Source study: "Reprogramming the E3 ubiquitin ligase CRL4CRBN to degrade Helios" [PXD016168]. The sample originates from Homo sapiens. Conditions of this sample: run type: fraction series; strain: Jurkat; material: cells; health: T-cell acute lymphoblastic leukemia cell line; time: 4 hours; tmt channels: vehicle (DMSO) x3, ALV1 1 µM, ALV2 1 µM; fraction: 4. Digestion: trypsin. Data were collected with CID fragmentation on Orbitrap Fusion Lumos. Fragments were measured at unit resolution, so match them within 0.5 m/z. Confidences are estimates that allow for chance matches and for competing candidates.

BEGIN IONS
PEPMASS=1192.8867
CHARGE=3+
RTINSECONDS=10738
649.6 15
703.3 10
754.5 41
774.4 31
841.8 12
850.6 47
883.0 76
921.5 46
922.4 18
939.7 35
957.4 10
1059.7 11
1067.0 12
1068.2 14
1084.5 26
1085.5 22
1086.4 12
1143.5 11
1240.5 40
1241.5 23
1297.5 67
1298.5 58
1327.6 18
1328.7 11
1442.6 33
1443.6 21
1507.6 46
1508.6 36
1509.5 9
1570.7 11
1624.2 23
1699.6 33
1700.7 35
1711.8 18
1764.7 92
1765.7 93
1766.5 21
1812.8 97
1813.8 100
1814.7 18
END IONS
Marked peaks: 703.3 -> b4, 754.5 -> y13^2+, 774.4 -> b5, 883.0 -> y15^2+, 921.5 -> b6, 922.4 -> b6 isotope, 939.7 -> y16^2+, 957.4 -> y7, 1068.2 -> y18^2+, 1084.5 -> b7, 1085.5 -> b7 isotope, 1086.4 -> y8, 1143.5 -> y9, 1240.5 -> y10, 1241.5 -> y10 isotope, 1297.5 -> y11, 1298.5 -> y11 isotope, 1327.6 -> b9, 1442.6 -> b10, 1443.6 -> b10 isotope, 1507.6 -> y13, 1508.6 -> y13 isotope, 1570.7 -> b11, 1624.2 -> y27^2+, 1699.6 -> b12, 1700.7 -> b12 isotope, 1711.8 -> b27^2+, 1764.7 -> y15, 1765.7 -> y15 isotope, 1812.8 -> b13, 1813.8 -> b13 isotope
Top hit: [TMT6plex]-TPQFAFYNEDQELPC[Carbamidomethyl]PLGPGEC[Carbamidomethyl]YELHVH
ID confidence: 0.99
PTMs: a TMT 6/10/11-plex tag on the N-terminus, carbamidomethylation on C15 and carbamidomethylation on C22
Monoisotopic mass: 3575.6329 Da
Share of listed intensity explained: 88%
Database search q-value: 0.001
Species: Homo sapiens
Measured neutral mass: 3575.638 Da
Order not fixed by the main ion series: P2-F4, N8-E9, P14-C15, P16-L17, C22-V27